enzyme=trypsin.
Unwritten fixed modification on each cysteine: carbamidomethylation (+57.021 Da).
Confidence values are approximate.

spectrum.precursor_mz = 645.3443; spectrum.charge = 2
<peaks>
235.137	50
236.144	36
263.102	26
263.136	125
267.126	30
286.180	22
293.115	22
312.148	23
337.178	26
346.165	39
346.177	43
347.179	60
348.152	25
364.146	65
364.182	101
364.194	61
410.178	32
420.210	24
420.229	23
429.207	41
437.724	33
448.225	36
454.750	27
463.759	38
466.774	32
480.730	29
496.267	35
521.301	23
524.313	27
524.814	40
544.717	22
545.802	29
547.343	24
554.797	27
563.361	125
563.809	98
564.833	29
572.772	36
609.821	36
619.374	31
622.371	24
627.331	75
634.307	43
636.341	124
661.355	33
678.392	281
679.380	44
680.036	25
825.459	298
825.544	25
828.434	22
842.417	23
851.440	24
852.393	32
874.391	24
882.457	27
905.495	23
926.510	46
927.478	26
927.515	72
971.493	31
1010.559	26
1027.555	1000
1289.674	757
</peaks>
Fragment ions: y4 563.361; y5 678.392; y6 825.459; y7 926.510; y7²⁺ 463.759; y8 1027.555; y9²⁺ 563.809; b2 263.136; b3 364.182; b7 874.391; y5-NH3 661.355; y7-H2O²⁺ 454.750; b3-H2O 346.177; parent-H2O²⁺ 636.341; parent 1289.674; int FD 263.102; int TFD 364.146
Possible peptides:
1. YVTTFDFLKR	0.99
Formula: C62H92N14O16; Calculated monoisotopic mass: 1288.6816 Da; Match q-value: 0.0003; Cleavage: one end was not made by the enzyme